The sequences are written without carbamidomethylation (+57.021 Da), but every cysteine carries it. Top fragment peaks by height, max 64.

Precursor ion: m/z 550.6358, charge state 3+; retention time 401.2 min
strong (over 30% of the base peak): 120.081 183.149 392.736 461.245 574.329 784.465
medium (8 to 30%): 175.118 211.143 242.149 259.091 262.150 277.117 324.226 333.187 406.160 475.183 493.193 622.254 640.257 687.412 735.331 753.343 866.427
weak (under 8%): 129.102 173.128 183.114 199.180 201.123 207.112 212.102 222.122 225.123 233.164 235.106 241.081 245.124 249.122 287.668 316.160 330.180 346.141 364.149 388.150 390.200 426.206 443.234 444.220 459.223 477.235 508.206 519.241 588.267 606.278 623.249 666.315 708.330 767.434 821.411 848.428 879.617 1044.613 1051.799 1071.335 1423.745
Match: ISFEEFLPILQASR [firm]
Formula: C77H120N18O22
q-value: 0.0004
Protein match: EF-hand domain-containing protein (TRIADDRAFT_60842, B3S9B3)
Neutral mass: 1648.886 Da
Order not shown by the fragments: I1-S2, F3-E4
Marked peaks:
y1: 175.118
y2: 262.150
y3: 333.187
y4: 461.245
y5: 574.329
y5++: 287.668
y6: 687.412
y7: 784.465
y7++: 392.736
y9: 1044.613
b2: 201.123
b4: 477.235
b5: 606.278
b6: 753.343
b7: 866.427
y2-NH3: 245.124
y3-NH3: 316.160
y4-H2O: 443.234
y4-NH3: 444.220
y4-H2O++: 222.122
y7-NH3: 767.434
b2-H2O: 183.114
b3-H2O: 330.180
b4-H2O: 459.223
b5-H2O: 588.267
b6-H2O: 735.331
a2: 173.128
int LP-CO: 183.149
int SF-CO: 207.112
int LP: 211.143
int SF: 235.106
int EE-H2O: 241.081
int LQ: 242.149
int FE-CO: 249.122
int EE: 259.091
int FE: 277.117
int LPI: 324.226
int SFE-H2O: 346.141
int SFE: 364.149
int FEE-H2O: 388.150
int EFL: 390.200
int FEE: 406.160
int SFEE: 493.193
int EEFL: 519.241
immonium F: 120.081

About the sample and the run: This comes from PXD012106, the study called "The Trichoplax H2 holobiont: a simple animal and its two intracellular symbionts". The biological material was derived from Trichoplax sp. H2. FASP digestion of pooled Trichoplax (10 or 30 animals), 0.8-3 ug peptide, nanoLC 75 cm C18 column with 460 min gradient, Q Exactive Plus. Digestion enzyme: trypsin. MS2 fragmentation method: HCD.